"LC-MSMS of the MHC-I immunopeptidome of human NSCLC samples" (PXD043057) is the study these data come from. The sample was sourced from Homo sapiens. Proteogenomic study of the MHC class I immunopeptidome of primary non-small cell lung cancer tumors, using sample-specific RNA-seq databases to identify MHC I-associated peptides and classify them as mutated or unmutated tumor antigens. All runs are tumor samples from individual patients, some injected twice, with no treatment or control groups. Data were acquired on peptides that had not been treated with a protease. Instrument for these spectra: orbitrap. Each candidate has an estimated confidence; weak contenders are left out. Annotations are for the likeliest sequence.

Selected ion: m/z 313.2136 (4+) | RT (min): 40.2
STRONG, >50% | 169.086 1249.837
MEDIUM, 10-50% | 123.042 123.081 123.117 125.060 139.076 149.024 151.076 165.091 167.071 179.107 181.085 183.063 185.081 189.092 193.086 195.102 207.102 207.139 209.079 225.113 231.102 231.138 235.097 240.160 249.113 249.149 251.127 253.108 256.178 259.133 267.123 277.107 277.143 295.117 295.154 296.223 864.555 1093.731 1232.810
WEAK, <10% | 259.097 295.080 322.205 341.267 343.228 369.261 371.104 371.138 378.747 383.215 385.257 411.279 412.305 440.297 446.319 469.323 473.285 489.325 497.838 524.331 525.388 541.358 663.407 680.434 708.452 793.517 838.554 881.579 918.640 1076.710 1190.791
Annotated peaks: 541.36 y4, 881.58 y7 +AIR, 497.84 y8 2+ +I, 1093.73 y9 +V, 256.18 b2 +RV, 369.26 b3 +I, 440.30 b4 +A, 524.33 y4-NH3, 680.43 y5-NH3, 793.52 y6-NH3, 864.56 y7-NH3, 489.33 y8-NH3 2+, 1076.71 y9-NH3, 341.27 a3, 412.31 a4, 1249.84 prec
Best candidate: RVIAIRPIRR (confidence 0.90)
Modifications: none
Molecular formula: C55H104N22O11
Calculated mass: 1248.8255 Da
Precursor mass error: -0.2 ppm
Bond coverage: 5 of 9
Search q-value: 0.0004
Protein match: Lon protease homolog 2, peroxisomal (LONP2, Q86WA8)
Species: Homo sapiens
Order not shown by the fragments: I5-R6, P7-R10